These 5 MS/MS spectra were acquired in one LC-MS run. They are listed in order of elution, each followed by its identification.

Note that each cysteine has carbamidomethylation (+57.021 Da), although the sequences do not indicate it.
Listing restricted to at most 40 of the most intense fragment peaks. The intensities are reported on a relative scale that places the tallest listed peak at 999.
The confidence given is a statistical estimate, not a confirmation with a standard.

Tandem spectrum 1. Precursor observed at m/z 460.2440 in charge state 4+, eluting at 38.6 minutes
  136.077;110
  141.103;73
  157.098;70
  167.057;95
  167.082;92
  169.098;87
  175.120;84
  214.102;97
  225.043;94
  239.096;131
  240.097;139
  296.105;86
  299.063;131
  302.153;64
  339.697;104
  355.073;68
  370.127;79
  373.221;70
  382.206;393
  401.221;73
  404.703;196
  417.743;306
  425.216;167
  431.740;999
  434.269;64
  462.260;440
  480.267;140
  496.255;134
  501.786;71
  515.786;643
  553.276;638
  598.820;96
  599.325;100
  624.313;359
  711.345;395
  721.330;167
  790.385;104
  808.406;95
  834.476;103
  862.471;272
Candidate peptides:
- RAPHPFGVPAPSAGAYSR 0.99
Explained intensity: 76% | From protein: Protein c-Fos (FOS, P01100) | Neutral mass: 1836.947 Da
Ion assignments:
b_8^2	431.74
b_10^2	515.79
y_5	553.28
b_4	462.26
y_7	711.35
b_7^2	382.21
y_6	624.31
b_8	862.47
y_8^2	404.70
y_3	425.22
b_9^2	480.27
y_4	496.26
immonium Y	136.08
y_8-H2O	790.39
a_8	834.48
b_12-H2O^2 isotope	599.33
b_12-H2O^2	598.82
y_8	808.41
AP internal	169.10
y_1	175.12
PFGV internal	401.22
AP-CO internal	141.10
GV internal	157.10
PFG internal	302.15

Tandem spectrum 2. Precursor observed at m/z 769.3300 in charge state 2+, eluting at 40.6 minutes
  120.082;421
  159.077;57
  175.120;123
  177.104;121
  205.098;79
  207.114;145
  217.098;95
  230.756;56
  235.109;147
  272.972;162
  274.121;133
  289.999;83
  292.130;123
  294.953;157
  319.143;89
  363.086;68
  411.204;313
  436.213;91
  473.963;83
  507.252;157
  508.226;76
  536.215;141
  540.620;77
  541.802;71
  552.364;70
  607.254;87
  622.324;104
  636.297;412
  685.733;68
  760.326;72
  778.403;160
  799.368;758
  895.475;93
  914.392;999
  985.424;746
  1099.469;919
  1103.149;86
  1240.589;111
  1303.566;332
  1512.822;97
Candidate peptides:
- FSGFNADYEASSSR 0.90
Explained intensity: 76% | From protein: Protein c-Fos (FOS, P01100) | Neutral mass: 1536.645 Da
Ion assignments:
y_8	914.39
y_10	1099.47
y_7	799.37
y_9	985.42
immonium F	120.08
y_6	636.30
y_12	1303.57
y_5	507.25
b_2	235.11
a_2	207.11
b_5-NH3	536.22
b_3-H2O	274.12
b_3	292.13
y_1	175.12
GF-CO internal	177.10
b_2-H2O	217.10
y_4	436.21
GFN internal	319.14
b_6-NH3	607.25
GF internal	205.10
p-H2O^2	760.33
AS internal	159.08

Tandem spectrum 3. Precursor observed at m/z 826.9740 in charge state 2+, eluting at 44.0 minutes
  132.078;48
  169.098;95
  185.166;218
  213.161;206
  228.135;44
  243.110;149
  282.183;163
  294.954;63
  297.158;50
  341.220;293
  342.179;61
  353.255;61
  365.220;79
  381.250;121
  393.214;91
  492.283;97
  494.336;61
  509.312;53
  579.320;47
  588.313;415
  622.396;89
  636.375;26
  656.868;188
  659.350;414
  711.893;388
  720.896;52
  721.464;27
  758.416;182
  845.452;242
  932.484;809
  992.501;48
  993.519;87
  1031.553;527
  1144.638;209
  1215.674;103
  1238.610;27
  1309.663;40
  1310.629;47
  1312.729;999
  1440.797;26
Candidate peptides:
- LVQPALVSSVAPSQTR 0.99
Explained intensity: 87% | From protein: Protein c-Fos (FOS, P01100) | Neutral mass: 1651.933 Da
Ion assignments:
y_13	1312.73
y_9	932.48
y_10	1031.55
y_5	588.31
y_6	659.35
y_14-H2O^2	711.89
b_3	341.22
y_8	845.45
a_2	185.17
y_11	1144.64
b_2	213.16
y_13^2	656.87
y_7	758.42
PAL internal	282.18
PALV internal	381.25
y_12	1215.67
b_5-NH3	492.28
PA internal	169.10
b_6	622.40
b_5	509.31
y_14^2	720.90
QPA internal	297.16
VQ internal	228.14
b_7	721.46
y_14	1440.80

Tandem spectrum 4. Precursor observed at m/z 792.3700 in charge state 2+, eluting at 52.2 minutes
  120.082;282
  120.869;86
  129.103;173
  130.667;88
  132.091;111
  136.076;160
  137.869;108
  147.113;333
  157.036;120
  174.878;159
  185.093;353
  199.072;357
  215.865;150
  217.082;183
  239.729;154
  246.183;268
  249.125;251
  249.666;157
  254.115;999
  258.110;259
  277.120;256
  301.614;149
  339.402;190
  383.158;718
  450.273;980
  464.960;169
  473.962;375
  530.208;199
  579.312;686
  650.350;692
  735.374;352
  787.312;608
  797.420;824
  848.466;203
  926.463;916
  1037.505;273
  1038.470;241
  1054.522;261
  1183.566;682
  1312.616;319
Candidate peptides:
- [Acetyl]-AASEEQEFAEGFVK 0.99
Explained intensity: 79% | From protein: Transcription factor JunD (JUND, P17535) | Neutral mass: 1582.725 Da
Ion assignments:
b_3-H2O	254.12
y_4	450.27
y_8	926.46
y_7	797.42
b_4-H2O	383.16
y_6	650.35
y_5	579.31
y_10	1183.57
b_7	787.31
SE-H2O internal	199.07
b_2	185.09
y_1	147.11
y_11	1312.62
immonium F	120.08
y_9-NH3	1037.51
y_2	246.18
y_9	1054.52
EQ internal	258.11
EF internal	277.12
EF-CO internal	249.13
b_5	530.21
SE internal	217.08
y_1-H2O	129.10

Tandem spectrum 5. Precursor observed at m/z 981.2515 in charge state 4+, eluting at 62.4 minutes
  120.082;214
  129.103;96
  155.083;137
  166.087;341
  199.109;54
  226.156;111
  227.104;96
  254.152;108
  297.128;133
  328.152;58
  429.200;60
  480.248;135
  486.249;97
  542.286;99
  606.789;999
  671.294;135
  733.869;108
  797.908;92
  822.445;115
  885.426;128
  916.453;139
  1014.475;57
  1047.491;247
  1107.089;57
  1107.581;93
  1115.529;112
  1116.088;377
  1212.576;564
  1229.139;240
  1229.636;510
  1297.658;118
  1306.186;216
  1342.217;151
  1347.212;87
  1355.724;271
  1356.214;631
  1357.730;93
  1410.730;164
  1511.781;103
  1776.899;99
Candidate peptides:
- LTLVFEHVDQDLTTYLDKVPEPGVPTETIKDMMF 0.90
Explained intensity: 85% | From protein: Cyclin-dependent kinase 6 (CDK6, Q00534) | Neutral mass: 3920.977 Da
Ion assignments:
y_10^2	606.79
b_24^2 isotope	1356.21
y_10	1212.58
b_21^2 isotope	1229.64
b_19^2	1116.09
y_1	166.09
b_24^2	1355.72
b_21^2	1229.14
b_23^2	1306.19
immonium F	120.08
b_12	1410.73
PG internal	155.08
y_5	671.29
PEPGV internal	480.25
y_2	297.13
y_7	885.43
b_11	1297.66
b_7-H2O	822.45
y_9	1115.53
PGV internal	254.15
b_13	1511.78
PTETI internal	542.29
PE internal	227.10
b_19-NH3^2	1107.58
b_14-H2O^2	797.91
b_24-NH3^2	1347.21
PTET internal	429.20
PTE internal	328.15
b_19-H2O^2	1107.09
y_8	1014.48
PT internal	199.11

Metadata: Origin (species): Homo sapiens. Fragmentation type: HCD.